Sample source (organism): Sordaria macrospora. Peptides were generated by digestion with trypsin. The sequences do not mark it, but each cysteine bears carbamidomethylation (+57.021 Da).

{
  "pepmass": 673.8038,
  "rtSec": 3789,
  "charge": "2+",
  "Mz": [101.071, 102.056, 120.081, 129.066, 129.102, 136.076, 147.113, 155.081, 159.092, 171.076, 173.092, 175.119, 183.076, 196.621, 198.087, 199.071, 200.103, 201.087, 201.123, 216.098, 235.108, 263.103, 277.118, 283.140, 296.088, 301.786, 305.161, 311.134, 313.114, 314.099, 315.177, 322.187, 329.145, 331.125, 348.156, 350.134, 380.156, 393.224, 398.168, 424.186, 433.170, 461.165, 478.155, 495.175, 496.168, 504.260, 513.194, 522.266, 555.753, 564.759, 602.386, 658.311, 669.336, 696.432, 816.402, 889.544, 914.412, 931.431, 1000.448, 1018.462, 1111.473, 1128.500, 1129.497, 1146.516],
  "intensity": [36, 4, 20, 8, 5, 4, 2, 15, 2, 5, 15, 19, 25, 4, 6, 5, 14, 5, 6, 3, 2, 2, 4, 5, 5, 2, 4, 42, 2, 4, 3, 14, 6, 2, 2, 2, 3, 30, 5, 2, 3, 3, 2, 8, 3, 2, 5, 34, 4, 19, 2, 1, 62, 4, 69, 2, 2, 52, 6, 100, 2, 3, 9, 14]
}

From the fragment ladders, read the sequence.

Precursor neutral mass is 1345.593 Da (m/z 673.8038, charge state 2+).

Series: y; read from: C-terminus; start: water plus a proton (19.018):
y1 175.119: +156.101 = R
y2 322.187: +147.068 = F
y3 393.224: +71.037 = A
y4 522.266: +129.042 = E
y5 669.336: +147.070 = F
y6 816.402: +147.066 = F
y7 931.431: +115.029 = D
y8 1018.462: +87.031 = S
y9 1146.516: +128.054 = Q
Delta (MH+ - last y): 200.08 = a gap that fits A + E (order open)

b ladder from the N-terminus, baseline proton = 1.007:
b2 201.087: +200.080 = a gap that fits A + E (order open)
b3 329.145: +128.058 = Q

Putting the steps together: <200.080>QSDFFEAFR. This is not a full sequence.

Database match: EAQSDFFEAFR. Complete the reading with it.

The gap of 200.080 is EA, calculated 200.080.
Total: 1345.594 Da calculated, 1345.593 Da from the precursor.

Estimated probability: 0.99
Annotation: Q immonium = 101.071 | a1 = 102.056 | F immonium = 120.081 | a2 = 173.092 | y1 = 175.119 | b2-H2O = 183.076 | int. QS-H2O = 198.087 | int. AQ = 200.103 | b2 = 201.087 | int. QS = 216.098 | int. DF-CO = 235.108 | int. DF = 263.103 | int. FE = 277.118 | y2-NH3 = 305.161 | b3-H2O = 311.134 | int. QSD-H2O = 313.114 | y2 = 322.187 | b3 = 329.145 | int. QSD = 331.125 | int. FEA = 348.156 | int. SDF = 350.134 | y3 = 393.224 | b4-H2O = 398.168 | int. FFE = 424.186 | y4-H2O = 504.260 | b5-H2O = 513.194 | y4 = 522.266 | y9-H2O++ = 564.759 | y5 = 669.336 | y6 = 816.402 | y7 = 931.431 | y8-H2O = 1000.448 | y8 = 1018.462 | y9-H2O = 1128.500 | y9-NH3 = 1129.497 | y9 = 1146.516